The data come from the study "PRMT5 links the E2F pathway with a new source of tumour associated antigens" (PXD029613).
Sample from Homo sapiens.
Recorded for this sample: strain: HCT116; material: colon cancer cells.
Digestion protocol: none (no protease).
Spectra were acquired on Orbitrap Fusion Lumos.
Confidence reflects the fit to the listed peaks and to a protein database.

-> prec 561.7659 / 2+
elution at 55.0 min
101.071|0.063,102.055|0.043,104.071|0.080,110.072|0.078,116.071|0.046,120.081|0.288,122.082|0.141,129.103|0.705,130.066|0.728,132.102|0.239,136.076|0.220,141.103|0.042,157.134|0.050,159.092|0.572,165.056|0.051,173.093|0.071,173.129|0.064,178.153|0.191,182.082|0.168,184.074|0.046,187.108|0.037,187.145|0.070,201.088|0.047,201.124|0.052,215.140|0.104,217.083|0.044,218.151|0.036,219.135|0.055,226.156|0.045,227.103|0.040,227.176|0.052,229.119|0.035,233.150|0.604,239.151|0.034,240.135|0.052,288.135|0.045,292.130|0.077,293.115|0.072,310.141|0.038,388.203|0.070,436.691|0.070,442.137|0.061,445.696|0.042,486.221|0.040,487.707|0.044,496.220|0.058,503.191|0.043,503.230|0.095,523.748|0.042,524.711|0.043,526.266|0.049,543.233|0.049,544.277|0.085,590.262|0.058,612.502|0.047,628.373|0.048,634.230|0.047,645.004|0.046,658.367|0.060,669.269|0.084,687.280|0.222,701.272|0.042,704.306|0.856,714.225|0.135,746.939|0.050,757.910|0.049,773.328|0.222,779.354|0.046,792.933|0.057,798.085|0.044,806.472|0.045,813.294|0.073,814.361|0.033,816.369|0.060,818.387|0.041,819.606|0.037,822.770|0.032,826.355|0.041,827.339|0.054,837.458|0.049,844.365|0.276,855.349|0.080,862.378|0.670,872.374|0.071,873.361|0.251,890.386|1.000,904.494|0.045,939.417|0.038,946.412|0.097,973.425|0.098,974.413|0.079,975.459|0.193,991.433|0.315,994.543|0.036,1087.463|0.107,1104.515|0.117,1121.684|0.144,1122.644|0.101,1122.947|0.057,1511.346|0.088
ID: KQMDSNWTL
Confidence in the match: 99%
Modifications: none; Chemical formula: C48H75N13O16S; Calculated monoisotopic mass: 1121.5175 Da; Bonds covered: 6 of 8; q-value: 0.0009
Peak identities:
- imm(Q), 101.07
- y1, 132.10
- imm(W), 159.09
- y2-H2O, 215.14
- y2, 233.15
- b2-H2O, 239.15
- b2-NH3, 240.14
- b3, 388.20
- b7-H2O^2+, 436.69
- b7^2+, 445.70
- b8-NH3^2+, 487.71
- b8^2+, 496.22
- int DSNW, 503.19
- b4, 503.23
- b5, 590.26
- b6-NH3, 687.28
- b6, 704.31
- b7-H2O, 872.37
- b7-NH3, 873.36
- b7, 890.39
- b8-H2O, 973.43
- b8-NH3, 974.41
- b8, 991.43